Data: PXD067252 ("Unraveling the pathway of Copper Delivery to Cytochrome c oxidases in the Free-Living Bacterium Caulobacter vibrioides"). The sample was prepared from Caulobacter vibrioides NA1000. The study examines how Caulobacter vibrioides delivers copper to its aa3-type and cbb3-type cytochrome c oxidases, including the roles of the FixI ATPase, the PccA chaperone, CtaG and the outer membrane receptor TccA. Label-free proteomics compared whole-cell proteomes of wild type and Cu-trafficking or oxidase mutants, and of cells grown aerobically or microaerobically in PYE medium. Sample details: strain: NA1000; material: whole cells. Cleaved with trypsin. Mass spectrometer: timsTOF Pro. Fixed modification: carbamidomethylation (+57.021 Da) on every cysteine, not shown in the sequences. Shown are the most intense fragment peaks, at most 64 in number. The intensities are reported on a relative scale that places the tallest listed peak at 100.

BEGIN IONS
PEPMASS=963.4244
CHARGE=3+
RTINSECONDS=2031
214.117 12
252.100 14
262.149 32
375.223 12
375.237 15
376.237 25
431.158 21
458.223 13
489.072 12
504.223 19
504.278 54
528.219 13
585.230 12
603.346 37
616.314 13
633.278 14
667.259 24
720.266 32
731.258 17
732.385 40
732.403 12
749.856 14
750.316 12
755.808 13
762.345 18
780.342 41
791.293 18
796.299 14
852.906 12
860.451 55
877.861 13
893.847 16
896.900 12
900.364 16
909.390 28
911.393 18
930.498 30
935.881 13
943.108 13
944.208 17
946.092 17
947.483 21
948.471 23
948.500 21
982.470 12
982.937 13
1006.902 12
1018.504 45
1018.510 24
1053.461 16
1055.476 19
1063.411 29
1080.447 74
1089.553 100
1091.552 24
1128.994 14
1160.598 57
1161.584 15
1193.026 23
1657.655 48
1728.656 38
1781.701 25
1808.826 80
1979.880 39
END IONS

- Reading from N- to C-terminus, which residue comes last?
  R, arginine.

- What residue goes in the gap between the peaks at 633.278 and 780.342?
  The gap amounts to 147.064; the matching residue is phenylalanine (F) at residue mass 147.068.

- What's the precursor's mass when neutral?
  2887.251 Da, from (m/z − 1.00728) × 3.

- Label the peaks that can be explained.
  - y2 +SR, 262.149
- y3 +L, 375.237
- y4 +E, 504.278
- y5 +V, 603.346
- y6 +E, 732.385
- y7 +Q, 860.451
- y8 +S, 947.483
- y9 +A, 1018.510
- y10 +A, 1089.553
- y11 +A, 1160.598
- y12^2 +A, 616.314
- y17, 1808.826
- y19 +GN, 1979.880
- y22^2 +EFE, 1193.026
- b5, 504.223
- b6 +E, 633.278
- b7 +F, 780.342
- b8 +E, 909.390
- b10 +GN, 1080.447
- b15, 1657.655
- b16 +A, 1728.656
- b7-H2O, 762.345
- b10-NH3, 1063.411
- b17-H2O, 1781.701
- internal AAA, 214.117
- internal PM[Oxidation]AD, 431.158

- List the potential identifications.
  ISSSEEFEGNPM[Oxidation]ADM[Oxidation]AAAASQEVELSR [99%]

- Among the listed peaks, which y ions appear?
  y2, y3, y4, y5, y6, y7, y8, y9, y10, y11, y12, y17, y19 and y22.

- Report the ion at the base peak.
  The identity of the m/z 1089.553 peak is y10: the last 10 residues (AASQEVELSR), charge 1+.

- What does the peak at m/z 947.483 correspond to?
  The peak at m/z 947.483 belongs to y8, i.e. the last 8 residues (SQEVELSR), charge 1+.

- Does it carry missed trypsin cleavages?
  Zero.